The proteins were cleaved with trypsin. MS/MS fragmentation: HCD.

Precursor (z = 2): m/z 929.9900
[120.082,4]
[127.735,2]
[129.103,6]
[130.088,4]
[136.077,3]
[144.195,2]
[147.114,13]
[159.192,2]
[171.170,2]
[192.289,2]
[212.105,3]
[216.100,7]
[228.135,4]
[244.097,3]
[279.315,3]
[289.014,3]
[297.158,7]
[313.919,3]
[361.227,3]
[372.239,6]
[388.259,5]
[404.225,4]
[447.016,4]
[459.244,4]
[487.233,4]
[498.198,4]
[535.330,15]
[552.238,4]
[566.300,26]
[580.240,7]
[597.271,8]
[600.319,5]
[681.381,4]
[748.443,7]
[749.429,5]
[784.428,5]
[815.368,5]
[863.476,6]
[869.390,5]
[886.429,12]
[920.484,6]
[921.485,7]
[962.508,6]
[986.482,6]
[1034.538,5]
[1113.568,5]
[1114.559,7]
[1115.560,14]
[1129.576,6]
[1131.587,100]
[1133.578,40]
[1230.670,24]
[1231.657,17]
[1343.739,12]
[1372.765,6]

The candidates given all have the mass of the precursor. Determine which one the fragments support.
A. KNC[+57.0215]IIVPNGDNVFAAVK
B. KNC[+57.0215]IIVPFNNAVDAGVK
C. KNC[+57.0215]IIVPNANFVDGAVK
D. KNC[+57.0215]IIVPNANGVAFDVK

A, which is KNC[+57.0215]IIVPNGDNVFAAVK. In terms of matched b and y ions, the counts are 11 for A, 6 for B, 7 for C and 7 for D.

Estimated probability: 90%
Fragment ions: {"1131.59": "y(11)", "566.30": "y(11)^2", "1230.67": "y(12)", "535.33": "y(5)", "147.11": "y(1)", "1343.74": "y(13)", "597.27": "int. PNGDNV", "1114.56": "y(11)-NH3", "921.49": "precursor-NH3^2", "748.44": "y(7)", "863.48": "y(8)", "129.10": "y(1)-H2O", "920.48": "y(9)", "1034.54": "y(10)", "1113.57": "y(11)-H2O", "388.26": "y(4)", "498.20": "int. PNGDN", "120.08": "immonium F", "130.09": "y(1)-NH3", "212.11": "int. PN"}